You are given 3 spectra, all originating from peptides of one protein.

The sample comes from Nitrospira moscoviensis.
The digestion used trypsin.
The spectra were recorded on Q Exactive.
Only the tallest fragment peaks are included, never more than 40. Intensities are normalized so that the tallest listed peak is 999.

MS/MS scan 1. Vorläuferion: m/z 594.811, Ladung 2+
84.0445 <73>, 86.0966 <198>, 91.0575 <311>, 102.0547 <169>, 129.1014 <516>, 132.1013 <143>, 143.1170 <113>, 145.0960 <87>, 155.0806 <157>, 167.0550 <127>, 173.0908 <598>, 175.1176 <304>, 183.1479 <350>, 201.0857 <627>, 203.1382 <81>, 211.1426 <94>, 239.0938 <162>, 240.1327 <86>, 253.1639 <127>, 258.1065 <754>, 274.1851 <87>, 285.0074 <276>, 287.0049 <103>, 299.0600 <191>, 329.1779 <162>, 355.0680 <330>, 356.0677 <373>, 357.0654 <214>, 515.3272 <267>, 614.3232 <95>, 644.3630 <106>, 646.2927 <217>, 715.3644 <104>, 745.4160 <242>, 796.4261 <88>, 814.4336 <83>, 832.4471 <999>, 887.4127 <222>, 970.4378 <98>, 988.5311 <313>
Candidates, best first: {"AEGVSTEAAVVR": "99%"}
Peak labels:
84.0445 <73> Imm-E-18, 86.0966 <198> unassigned, 91.0575 <311> unassigned, 102.0547 <169> Imm-E, 129.1014 <516> unassigned, 132.1013 <143> unassigned, 143.1170 <113> unassigned, 145.0960 <87> unassigned, 155.0806 <157> unassigned, 167.0550 <127> unassigned, 173.0908 <598> a2, 175.1176 <304> y1, 183.1479 <350> unassigned, 201.0857 <627> b2, 203.1382 <81> unassigned, 211.1426 <94> unassigned, 239.0938 <162> unassigned, 240.1327 <86> unassigned, 253.1639 <127> unassigned, 258.1065 <754> b3, 274.1851 <87> y2, 285.0074 <276> unassigned, 287.0049 <103> unassigned, 299.0600 <191> unassigned, 329.1779 <162> unassigned, 355.0680 <330> unassigned, 356.0677 <373> unassigned, 357.0654 <214> unassigned, 515.3272 <267> y5, 614.3232 <95> unassigned, 644.3630 <106> y6, 646.2927 <217> unassigned, 715.3644 <104> unassigned, 745.4160 <242> y7, 796.4261 <88> unassigned, 814.4336 <83> y8-18, 832.4471 <999> y8, 887.4127 <222> unassigned, 970.4378 <98> unassigned, 988.5311 <313> y10

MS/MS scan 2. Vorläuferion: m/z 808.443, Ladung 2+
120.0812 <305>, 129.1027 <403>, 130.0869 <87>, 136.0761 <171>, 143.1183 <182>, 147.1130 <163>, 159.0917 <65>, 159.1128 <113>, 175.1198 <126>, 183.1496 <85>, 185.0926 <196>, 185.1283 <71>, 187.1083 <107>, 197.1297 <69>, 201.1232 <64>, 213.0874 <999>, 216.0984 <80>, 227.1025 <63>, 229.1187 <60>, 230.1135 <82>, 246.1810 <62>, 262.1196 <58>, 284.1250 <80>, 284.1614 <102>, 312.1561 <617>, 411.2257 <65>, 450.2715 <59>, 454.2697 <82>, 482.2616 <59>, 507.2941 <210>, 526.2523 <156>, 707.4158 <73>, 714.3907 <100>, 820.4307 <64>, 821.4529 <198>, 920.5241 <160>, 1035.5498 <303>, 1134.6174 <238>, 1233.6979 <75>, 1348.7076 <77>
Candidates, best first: {"GLPDVVDVNSIGGFVK": "99%"}
Peak labels:
120.0812 <305> Imm-F, 129.1027 <403> y1-18, 130.0869 <87> y1-17, 136.0761 <171> unassigned, 143.1183 <182> a2, 147.1130 <163> y1, 159.0917 <65> unassigned, 159.1128 <113> unassigned, 175.1198 <126> unassigned, 183.1496 <85> unassigned, 185.0926 <196> unassigned, 185.1283 <71> unassigned, 187.1083 <107> unassigned, 197.1297 <69> unassigned, 201.1232 <64> unassigned, 213.0874 <999> unassigned, 216.0984 <80> unassigned, 227.1025 <63> unassigned, 229.1187 <60> unassigned, 230.1135 <82> unassigned, 246.1810 <62> y2, 262.1196 <58> int GGF, 284.1250 <80> unassigned, 284.1614 <102> unassigned, 312.1561 <617> int PDV, 411.2257 <65> y8^2+, 450.2715 <59> y4, 454.2697 <82> a5, 482.2616 <59> b5, 507.2941 <210> y5, 526.2523 <156> int PDVVD, 707.4158 <73> y7, 714.3907 <100> unassigned, 820.4307 <64> unassigned, 821.4529 <198> y8, 920.5241 <160> y9, 1035.5498 <303> y10, 1134.6174 <238> y11, 1233.6979 <75> y12, 1348.7076 <77> y13

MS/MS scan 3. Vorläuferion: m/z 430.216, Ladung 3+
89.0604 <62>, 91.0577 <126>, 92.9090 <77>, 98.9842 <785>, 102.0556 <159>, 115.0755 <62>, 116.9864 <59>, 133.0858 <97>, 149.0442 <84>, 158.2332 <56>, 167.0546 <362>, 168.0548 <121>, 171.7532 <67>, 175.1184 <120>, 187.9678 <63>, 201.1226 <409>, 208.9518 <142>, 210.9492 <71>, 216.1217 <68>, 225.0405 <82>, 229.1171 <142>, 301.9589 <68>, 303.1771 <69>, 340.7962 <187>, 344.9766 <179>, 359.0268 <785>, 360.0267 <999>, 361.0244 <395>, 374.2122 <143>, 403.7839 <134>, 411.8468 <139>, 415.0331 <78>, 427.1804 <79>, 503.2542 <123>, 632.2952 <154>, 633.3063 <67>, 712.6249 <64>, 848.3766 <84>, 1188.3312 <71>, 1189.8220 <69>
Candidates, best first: {"DIESIVEEAQR": "99%"}
Peak labels:
89.0604 <62> unassigned, 91.0577 <126> unassigned, 92.9090 <77> unassigned, 98.9842 <785> unassigned, 102.0556 <159> Imm-E, 115.0755 <62> unassigned, 116.9864 <59> unassigned, 133.0858 <97> unassigned, 149.0442 <84> unassigned, 158.2332 <56> unassigned, 167.0546 <362> unassigned, 168.0548 <121> unassigned, 171.7532 <67> unassigned, 175.1184 <120> y1, 187.9678 <63> unassigned, 201.1226 <409> a2, 208.9518 <142> unassigned, 210.9492 <71> unassigned, 216.1217 <68> unassigned, 225.0405 <82> unassigned, 229.1171 <142> b2, 301.9589 <68> unassigned, 303.1771 <69> y2, 340.7962 <187> unassigned, 344.9766 <179> unassigned, 359.0268 <785> unassigned, 360.0267 <999> unassigned, 361.0244 <395> unassigned, 374.2122 <143> y3, 403.7839 <134> unassigned, 411.8468 <139> unassigned, 415.0331 <78> unassigned, 427.1804 <79> b4-18, 503.2542 <123> y4, 632.2952 <154> y5, 633.3063 <67> unassigned, 712.6249 <64> unassigned, 848.3766 <84> unassigned, 1188.3312 <71> unassigned, 1189.8220 <69> unassigned

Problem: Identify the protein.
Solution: Cation efflux system protein CzcA (czcA, A0A0K2GDU9).

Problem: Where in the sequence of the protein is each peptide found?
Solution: GLPDVVDVNSIGGFVK (177-192), DIESIVEEAQR (832-842), AEGVSTEAAVVR (953-964).

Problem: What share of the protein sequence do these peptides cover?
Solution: Residue count: 39 covered of 1055 total (4%).